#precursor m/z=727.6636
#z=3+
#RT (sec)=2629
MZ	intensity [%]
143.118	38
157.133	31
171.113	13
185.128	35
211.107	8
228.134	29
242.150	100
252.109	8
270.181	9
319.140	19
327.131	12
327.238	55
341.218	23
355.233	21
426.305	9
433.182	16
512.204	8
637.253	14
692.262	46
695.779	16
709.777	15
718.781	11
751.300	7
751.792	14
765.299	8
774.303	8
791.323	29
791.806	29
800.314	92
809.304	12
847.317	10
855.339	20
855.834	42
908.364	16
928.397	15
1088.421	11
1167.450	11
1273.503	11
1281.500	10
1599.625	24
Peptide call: LAGIVQPNDGQC[Carbamidomethyl]HVGSDNHY
Match probability: 99%
Could also be: none close
Modifications: carbamidomethylation on C12
Monoisotopic mass: 2179.9705 Da
Error: -0.7 ppm
Matched intensity: 81%
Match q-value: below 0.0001
Source protein: Integrin beta-3 (ITGB3, P05106)
Position in protein: 288-307
Organism: Homo sapiens
Measured neutral mass: 2179.969 Da
Residues the ladder does not order: L1-A2, V5-Q6, N8-D9, G10-Q11, H13-V14, G15-D17, H19-Y20
Annotated peaks: {"143.12": "int GI-CO", "157.13": "a2", "171.11": "int GI", "185.13": "b2", "228.13": "int VQ", "242.15": "b3", "252.11": "int NH", "270.18": "int GIV", "319.14": "y2", "327.13": "int PND", "327.24": "a4", "341.22": "int IVQ", "355.23": "b4", "433.18": "y3", "637.25": "y11(2+)", "692.26": "y6", "751.79": "y13(2+)", "774.30": "y7-NH3", "791.81": "y14-NH3(2+)", "800.31": "y14(2+)", "855.34": "y15-H2O(2+)", "855.83": "y15-NH3(2+)", "928.40": "y8", "1088.42": "y9", "1273.50": "y11", "1599.63": "y14"}

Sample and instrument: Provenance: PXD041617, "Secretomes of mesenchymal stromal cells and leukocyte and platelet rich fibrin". Origin (species): Homo sapiens. The digestion used trypsin. Fragmentation: HCD; instrument: LTQ Orbitrap Elite.